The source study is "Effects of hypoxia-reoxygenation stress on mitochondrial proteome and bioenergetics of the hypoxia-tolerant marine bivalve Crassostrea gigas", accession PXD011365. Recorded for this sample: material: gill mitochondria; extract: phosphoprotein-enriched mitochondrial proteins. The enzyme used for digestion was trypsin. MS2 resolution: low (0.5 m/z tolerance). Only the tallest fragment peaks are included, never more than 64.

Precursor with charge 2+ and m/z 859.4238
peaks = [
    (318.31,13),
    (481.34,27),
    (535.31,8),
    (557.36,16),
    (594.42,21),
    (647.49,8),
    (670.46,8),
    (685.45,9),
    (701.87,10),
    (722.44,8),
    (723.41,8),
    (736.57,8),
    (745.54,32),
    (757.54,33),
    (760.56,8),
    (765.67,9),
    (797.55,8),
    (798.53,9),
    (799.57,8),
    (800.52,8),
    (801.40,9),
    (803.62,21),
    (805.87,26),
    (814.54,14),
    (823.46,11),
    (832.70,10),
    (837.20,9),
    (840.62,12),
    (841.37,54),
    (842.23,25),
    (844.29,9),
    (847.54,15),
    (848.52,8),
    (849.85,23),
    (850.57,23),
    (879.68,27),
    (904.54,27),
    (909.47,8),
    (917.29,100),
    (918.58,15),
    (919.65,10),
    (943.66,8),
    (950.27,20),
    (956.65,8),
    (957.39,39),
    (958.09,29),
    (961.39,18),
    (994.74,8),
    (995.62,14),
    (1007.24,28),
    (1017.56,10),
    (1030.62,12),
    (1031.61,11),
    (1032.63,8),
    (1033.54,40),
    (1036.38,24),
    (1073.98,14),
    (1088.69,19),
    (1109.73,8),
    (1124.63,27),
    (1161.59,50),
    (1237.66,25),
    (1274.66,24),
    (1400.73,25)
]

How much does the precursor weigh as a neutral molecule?
Multiplying (m/z − 1.00728) by 2 gives a neutral mass of 1716.833 Da.

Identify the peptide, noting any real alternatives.
DLSQLQEFYLYGNK, probability 0.99

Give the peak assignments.
y3 = 318.31 | y4 = 481.34 | y5 = 594.42 | y6 = 757.54 | y7 = 904.54 | y8 = 1033.54 | y9 = 1161.59 | y10 = 1274.66 | y11^2 = 701.87 | y12^2 = 745.54 | b5 = 557.36 | b6 = 685.45 | b7 = 814.54 | b8 = 961.39 | b9 = 1124.63 | b10 = 1237.66 | b11 = 1400.73 | b7-NH3 = 797.55 | b8-H2O = 943.66 | precursor-H2O^2 = 850.57

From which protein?
Leucine-rich repeat protein soc-2 homolog (A0A8W8NC49), residues 138 to 151 (shared; other genes: 1).